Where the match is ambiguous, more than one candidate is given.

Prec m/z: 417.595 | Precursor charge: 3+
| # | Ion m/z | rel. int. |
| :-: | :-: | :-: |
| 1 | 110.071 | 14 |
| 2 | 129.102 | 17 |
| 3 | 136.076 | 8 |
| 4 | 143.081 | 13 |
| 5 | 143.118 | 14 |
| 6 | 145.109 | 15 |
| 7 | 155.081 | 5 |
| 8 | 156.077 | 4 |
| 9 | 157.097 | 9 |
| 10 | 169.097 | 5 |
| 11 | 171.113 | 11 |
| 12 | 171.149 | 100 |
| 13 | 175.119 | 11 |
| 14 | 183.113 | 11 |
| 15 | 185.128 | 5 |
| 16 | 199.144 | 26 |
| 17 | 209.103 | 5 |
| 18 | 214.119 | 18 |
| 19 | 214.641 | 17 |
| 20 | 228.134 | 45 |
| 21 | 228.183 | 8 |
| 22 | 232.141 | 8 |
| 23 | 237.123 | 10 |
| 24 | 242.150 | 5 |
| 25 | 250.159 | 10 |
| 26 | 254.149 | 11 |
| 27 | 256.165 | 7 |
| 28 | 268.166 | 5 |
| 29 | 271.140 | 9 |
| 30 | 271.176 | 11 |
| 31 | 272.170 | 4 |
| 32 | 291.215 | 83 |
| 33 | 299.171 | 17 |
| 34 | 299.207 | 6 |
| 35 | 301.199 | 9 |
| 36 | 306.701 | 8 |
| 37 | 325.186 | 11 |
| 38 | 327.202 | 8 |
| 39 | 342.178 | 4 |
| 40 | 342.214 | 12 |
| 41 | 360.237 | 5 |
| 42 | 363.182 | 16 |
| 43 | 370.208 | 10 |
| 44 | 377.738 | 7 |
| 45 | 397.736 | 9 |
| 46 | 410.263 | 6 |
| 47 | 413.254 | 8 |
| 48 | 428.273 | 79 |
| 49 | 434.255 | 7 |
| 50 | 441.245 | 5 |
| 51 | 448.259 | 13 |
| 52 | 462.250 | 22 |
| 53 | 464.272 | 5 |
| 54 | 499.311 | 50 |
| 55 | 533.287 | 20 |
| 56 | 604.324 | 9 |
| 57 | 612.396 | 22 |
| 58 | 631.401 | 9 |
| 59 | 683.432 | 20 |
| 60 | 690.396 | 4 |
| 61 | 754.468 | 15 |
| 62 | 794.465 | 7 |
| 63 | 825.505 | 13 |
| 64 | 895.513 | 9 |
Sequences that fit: {"VVAGVAAALAHK[+144.1021]": 0.99}
Mods: an iTRAQ 4-plex tag on K12; Chemical formula: C54[13C]3H99N16[15N]O14; Matched intensity: 69%; Bonds covered: 9 of 11; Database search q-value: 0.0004; Order not shown by the fragments: A3-G4
Ions assigned:
110.071: immonium H
129.102: internal-GV-CO
143.081: internal-AA
143.118: internal-VA-CO
145.109: intact tag
157.097: internal-GV
171.113: internal-VA
171.149: a2
185.128: internal-AL
199.144: b2
209.103: internal-AH
214.119: internal-AAA
214.641: y2^2
228.134: internal-VAG
242.150: internal-VAA
250.159: y3^2
256.165: internal-AAL
291.215: y1
299.171: internal-AGVA
299.207: a4
306.701: y4^2
327.202: b4
377.738: y6^2
410.263: y2-H2O
413.254: y7^2
428.273: y2
499.311: y3
612.396: y4
683.432: y5
754.468: y6
825.505: y7

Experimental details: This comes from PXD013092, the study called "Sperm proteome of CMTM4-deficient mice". Source organism: Mus musculus. Sample conditions: material: sperm; itraq mix: Cmtm4 knockout and wild type. The protease here was trypsin. What were the spectra measured on? Q Exactive.